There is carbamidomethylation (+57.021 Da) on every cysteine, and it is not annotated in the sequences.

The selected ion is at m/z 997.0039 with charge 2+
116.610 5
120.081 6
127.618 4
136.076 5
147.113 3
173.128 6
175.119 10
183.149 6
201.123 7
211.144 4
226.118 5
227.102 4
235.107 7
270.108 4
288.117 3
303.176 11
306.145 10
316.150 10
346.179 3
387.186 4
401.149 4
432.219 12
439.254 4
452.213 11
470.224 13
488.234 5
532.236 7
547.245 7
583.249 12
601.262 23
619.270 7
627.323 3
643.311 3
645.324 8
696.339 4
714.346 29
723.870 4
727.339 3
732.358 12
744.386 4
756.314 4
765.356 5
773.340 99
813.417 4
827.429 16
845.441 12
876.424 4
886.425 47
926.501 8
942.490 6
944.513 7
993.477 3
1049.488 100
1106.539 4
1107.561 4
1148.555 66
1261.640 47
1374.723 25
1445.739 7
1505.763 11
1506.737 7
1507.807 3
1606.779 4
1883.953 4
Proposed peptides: {"SLDATMLLVYLPEDEQR": "99%"}
Molecular formula: C87H141N21O30S
Monoisotopic mass: 1991.9874 Da
Precursor error: +2.9 ppm
Bond coverage: 14 of 16
Species: Marchantia polymorpha
Observed mass: 1991.993 Da
Residues the ladder does not order: S1-L2, P12-E13
Marked peaks: {"175.119": "y1", "303.176": "y2", "432.219": "y3", "547.245": "y4", "773.340": "y6", "886.425": "y7", "1049.488": "y8", "1148.555": "y9", "1261.640": "y10", "1374.723": "y11", "1505.763": "y12", "201.123": "b2", "316.150": "b3", "387.186": "b4", "488.234": "b5", "619.270": "b6", "732.358": "b7", "845.441": "b8", "944.513": "b9", "756.314": "y6-NH3", "744.386": "y12-H2O^2", "470.224": "b5-H2O", "601.262": "b6-H2O", "714.346": "b7-H2O", "827.429": "b8-H2O", "926.501": "b9-H2O", "173.128": "a2", "183.149": "int LP-CO", "211.144": "int LP", "227.102": "int PE", "270.108": "int DAT-H2O", "288.117": "int DAT", "346.179": "int TML", "136.076": "Y immonium"}

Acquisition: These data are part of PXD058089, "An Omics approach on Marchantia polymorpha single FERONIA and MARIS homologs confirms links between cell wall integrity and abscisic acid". This one is from Marchantia polymorpha. Conditions of this sample: run type: fraction series; material: thallus with rhizoids; pooled conditions: Tak-1, Tak-2, Mpfer-1, Mpmri-1; extract: strong cation exchange fractionation; fraction: SCX fraction 7. Enzymatic digestion was performed using trypsin. Spectra from Q Exactive Plus, fragmentation method HCD.